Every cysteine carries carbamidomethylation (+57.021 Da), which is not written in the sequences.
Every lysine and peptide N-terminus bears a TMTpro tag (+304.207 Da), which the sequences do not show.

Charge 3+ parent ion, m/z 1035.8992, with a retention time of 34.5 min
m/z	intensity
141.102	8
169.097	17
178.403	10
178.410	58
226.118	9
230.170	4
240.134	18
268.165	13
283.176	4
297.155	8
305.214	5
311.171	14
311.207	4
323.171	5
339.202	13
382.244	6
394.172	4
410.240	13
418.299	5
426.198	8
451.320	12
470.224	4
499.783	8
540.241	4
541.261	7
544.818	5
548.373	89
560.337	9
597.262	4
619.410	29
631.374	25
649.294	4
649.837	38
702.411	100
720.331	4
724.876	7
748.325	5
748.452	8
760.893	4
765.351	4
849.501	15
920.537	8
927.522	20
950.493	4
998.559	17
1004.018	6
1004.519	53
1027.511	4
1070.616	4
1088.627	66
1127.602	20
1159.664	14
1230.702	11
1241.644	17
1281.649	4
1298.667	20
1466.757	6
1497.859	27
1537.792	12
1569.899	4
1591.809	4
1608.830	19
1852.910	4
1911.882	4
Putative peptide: PSAAAPQAENGPAAAPAVAAPAATEAPK [firm]
Elemental formula: C124[13C]14H223N33[15N]4O43 | Theoretical neutral mass: 3104.6752 Da | Precursor error: +0.2 ppm | Share of listed intensity explained: 74% | Bonds covered: 20 of 27 | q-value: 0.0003 | From protein: Spliceosome associated factor 3, U4/U6 recycling protein (SART3, Q15020) | Protein positions: 923-950 | Taxon: Homo sapiens | Measured neutral mass: 3104.676 Da | Stretches of unproven order: P1-A3, P6-Q7, P12-A13, P16-V18, P21-A22
Fragment ions:
- 141.102: int AP-CO
- 169.097: int AP
- 226.118: int PQ
- 240.134: int AAP
- 268.165: int PAV
- 297.155: int APQ
- 305.214: tag ion
- 311.171: int AAAP
- 339.202: int APAV
- 410.240: int PAVAA
- 426.198: int PQAE
- 451.320: y1
- 470.224: int PAATE
- 540.241: int PQAEN
- 541.261: int PAATEA
- 544.818: y8 2+
- 548.373: y2
- 560.337: b3
- 597.262: int PQAENG
- 619.410: y3
- 631.374: b4
- 702.411: b5
- 748.452: y4
- 849.501: y5
- 920.537: y6
- 927.522: b7
- 998.559: b8
- 1070.616: y8-H2O
- 1088.627: y8
- 1127.602: b9
- 1159.664: y9
- 1230.702: y10
- 1241.644: b10
- 1281.649: b11-NH3
- 1298.667: b11
- 1466.757: b13
- 1497.859: y13
- 1537.792: b14
- 1591.809: b15-NH3
- 1608.830: b15

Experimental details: The sample originates from Homo sapiens. The sample: strain: HCT116; material: cell lysate; extract: soluble fraction after 48-58 °C heat gradient; multiplexed treatments: water control, O-acetyl-ADP-ribose, ADP-ribose, nicotinamide, NAD, AMP (1 mM each). The protein sample was treated with trypsin for digestion. Acquisition: HCD on Orbitrap Fusion Lumos.